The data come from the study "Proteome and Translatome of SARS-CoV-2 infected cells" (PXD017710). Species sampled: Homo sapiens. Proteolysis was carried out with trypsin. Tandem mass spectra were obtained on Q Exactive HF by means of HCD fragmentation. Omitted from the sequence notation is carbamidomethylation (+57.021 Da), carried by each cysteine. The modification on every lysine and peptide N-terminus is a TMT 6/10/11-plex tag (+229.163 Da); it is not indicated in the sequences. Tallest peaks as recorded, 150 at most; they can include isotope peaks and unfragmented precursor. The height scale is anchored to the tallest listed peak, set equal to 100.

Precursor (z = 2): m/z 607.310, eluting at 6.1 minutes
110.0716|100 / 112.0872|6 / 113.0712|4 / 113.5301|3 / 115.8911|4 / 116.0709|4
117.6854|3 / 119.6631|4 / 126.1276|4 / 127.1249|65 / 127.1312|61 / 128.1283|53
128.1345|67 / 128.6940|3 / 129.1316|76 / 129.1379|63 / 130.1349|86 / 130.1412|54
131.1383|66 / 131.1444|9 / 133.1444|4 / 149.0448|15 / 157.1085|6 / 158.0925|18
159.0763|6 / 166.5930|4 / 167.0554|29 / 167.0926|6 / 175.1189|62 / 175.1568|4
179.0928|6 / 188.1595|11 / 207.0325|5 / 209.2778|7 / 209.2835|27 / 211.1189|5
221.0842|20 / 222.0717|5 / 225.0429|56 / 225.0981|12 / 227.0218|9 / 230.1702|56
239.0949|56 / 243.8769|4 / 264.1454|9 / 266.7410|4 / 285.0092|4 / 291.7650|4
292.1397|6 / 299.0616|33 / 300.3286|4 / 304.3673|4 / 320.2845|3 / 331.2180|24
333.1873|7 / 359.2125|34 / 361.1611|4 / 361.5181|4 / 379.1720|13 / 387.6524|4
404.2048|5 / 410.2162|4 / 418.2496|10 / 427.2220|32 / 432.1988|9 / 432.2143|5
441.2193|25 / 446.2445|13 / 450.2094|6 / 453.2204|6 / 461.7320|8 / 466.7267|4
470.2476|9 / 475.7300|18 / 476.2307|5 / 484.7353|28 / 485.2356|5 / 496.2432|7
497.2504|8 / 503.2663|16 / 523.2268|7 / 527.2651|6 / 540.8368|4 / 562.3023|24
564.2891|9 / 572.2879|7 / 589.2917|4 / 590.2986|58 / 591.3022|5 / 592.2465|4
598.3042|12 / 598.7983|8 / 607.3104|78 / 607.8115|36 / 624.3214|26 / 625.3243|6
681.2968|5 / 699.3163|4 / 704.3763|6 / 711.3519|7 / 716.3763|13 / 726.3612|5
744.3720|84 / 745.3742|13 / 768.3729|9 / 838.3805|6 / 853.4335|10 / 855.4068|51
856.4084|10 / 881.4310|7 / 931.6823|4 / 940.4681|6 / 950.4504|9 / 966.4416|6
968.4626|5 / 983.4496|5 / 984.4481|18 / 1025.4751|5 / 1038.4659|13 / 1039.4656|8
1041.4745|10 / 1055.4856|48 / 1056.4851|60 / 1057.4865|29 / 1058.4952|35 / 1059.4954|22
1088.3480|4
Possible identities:
1. ESGSPGHSAR | 99%
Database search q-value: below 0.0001
Organism: Homo sapiens
Measured neutral mass: 1212.605 Da
Order not shown by the fragments: none
Peak annotations: 110.0716 (imm(H)) | 130.1349 (reporter) | 744.3720 (b6) | 607.3104 (prec++) | 129.1316 (reporter) | 128.1345 (reporter) | 131.1383 (reporter) | 127.1249 (reporter) | 129.1379 (reporter) | 175.1189 (y1) | 127.1312 (reporter) | 590.2986 (b4) | 230.1702 (whole tag) | 130.1412 (reporter) | 128.1283 (reporter) | 855.4068 (y9) | 607.8115 (prec++ isotope) | 359.2125 (b1) | 484.7353 (b8++) | 624.3214 (y6) | 441.2193 (b7++) | 562.3023 (a4) | 331.2180 (a1) | 158.0925 (y1-NH3) | 475.7300 (b8-H2O++) | 503.2663 (b3) | 379.1720 (int(SPGH)) | 446.2445 (b2) | 745.3742 (b6 isotope) | 716.3763 (a6) | 225.0981 (int(HS)) | 598.3042 (prec-H2O++) | 853.4335 (a7) | 856.4084 (y9 isotope) | 418.2496 (a2) | 131.1444 (reporter) | 470.2476 (y4) | 950.4504 (b8-H2O) | 768.3729 (y8) | 598.7983 (prec-NH3++) | 333.1873 (y3) | 711.3519 (y7) | 572.2879 (b4-H2O) | 881.4310 (b7) | 625.3243 (y6 isotope) | 453.2204 (y4-NH3) | 450.2094 (int(PGHSA)) | 292.1397 (int(PGH)) | 940.4681 (a8) | 838.3805 (y9-NH3) | 159.0763 (int(SA)) | 112.0872 (imm(R-NH3)) | 157.1085 (y1-H2O) | 527.2651 (y5) | 591.3022 (b4 isotope) | 432.2143 (b7-H2O++) | 485.2356 (b8++ isotope) | 476.2307 (b8-H2O++ isotope) | 726.3612 (b6-H2O) | 968.4626 (b8) | 126.1276 (reporter)